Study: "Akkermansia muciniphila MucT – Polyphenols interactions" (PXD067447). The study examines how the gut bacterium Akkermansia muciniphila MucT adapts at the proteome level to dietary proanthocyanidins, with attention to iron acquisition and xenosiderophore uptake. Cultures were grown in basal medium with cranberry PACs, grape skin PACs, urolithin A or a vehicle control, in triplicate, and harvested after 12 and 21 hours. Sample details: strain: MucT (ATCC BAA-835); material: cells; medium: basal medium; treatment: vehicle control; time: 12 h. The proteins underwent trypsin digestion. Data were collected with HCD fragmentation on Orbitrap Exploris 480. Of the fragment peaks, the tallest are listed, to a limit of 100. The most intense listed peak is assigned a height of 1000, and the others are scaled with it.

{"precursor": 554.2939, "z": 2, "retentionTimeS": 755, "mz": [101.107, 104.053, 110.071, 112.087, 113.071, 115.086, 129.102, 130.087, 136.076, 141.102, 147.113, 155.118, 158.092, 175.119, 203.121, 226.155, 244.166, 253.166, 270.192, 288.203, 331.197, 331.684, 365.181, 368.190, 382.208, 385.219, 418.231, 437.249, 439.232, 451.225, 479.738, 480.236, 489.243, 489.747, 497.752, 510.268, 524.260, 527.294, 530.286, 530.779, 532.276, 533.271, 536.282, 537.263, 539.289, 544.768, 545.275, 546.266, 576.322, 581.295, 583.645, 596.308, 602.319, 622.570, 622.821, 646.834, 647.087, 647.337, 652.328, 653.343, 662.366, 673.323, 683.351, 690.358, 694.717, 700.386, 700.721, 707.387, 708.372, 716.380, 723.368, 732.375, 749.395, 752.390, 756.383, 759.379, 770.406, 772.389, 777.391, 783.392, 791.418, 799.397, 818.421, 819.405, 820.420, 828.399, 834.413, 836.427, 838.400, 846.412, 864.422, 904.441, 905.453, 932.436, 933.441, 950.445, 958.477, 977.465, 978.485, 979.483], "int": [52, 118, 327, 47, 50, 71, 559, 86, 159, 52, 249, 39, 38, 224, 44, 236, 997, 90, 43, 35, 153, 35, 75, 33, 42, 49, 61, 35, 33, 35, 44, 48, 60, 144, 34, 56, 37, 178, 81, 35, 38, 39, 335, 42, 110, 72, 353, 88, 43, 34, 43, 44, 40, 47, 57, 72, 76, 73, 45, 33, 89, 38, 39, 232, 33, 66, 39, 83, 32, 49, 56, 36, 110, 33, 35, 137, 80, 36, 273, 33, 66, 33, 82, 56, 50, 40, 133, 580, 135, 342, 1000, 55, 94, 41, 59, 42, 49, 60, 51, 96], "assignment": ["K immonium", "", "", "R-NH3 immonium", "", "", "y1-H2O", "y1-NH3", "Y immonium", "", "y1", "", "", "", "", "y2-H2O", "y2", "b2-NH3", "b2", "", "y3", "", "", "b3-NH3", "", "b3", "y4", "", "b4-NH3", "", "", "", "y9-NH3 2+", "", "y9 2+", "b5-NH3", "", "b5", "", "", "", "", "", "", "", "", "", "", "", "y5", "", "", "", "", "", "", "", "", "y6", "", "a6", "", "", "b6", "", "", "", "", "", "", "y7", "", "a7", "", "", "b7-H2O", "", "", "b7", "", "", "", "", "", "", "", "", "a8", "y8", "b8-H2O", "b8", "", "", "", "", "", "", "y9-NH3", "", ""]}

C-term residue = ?
Lysine, i.e. K.

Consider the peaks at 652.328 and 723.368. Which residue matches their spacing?
The observed gap, 71.040, agrees with the residue mass of alanine (A), 71.037.

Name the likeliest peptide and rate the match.
- IRDAAYSSPK [0.99]